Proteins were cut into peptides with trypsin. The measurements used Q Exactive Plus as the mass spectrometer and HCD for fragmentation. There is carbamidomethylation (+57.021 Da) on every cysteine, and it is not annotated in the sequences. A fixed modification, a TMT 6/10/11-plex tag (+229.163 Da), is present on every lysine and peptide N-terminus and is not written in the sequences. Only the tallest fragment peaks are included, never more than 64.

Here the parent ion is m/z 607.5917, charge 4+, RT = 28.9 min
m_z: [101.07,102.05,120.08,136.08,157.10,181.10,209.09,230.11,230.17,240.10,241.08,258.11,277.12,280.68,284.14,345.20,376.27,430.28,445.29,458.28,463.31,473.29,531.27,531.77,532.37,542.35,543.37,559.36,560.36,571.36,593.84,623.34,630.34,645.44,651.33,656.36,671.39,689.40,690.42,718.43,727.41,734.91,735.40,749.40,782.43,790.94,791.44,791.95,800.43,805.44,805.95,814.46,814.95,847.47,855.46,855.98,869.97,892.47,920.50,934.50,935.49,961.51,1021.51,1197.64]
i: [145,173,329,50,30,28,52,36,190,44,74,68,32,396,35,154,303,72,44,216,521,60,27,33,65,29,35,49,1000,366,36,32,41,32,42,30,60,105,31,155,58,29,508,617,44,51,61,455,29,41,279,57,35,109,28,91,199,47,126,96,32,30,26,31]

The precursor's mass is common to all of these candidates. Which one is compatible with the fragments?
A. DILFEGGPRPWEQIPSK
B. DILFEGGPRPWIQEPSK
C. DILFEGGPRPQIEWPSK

B. Count of matched b and y ions: 15 for A, 18 for B and 14 for C.

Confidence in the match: very high, 99%
Assigned peaks: 560.36 y3 | 749.40 b11++ | 463.31 y2 | 280.68 y3++ | 571.36 b3 | 120.08 Imm-F | 376.27 y1 | 805.95 b12++ | 458.28 b2 | 869.97 b13++ | 230.17 intact tag | 102.05 Imm-E | 718.43 b4 | 345.20 b1 | 101.07 Imm-Q | 847.47 b5 | 689.40 y4 | 934.50 b14++ | 430.28 a2 | 258.11 int(QE) | 791.44 y12++ iso1 | 671.39 y4-H2O | 790.94 y12++ | 445.29 y2-H2O | 782.43 y12-NH3++ | 240.10 int(QE-H2O) | 230.11 int(QE-CO) | 284.14 int(PW) | 543.37 a3 | 277.12 int(FE) | 1197.64 b9-NH3 | 656.36 b10++ | 961.51 b7 | 800.43 y5-NH3 | 542.35 y3-H2O | 855.46 y13++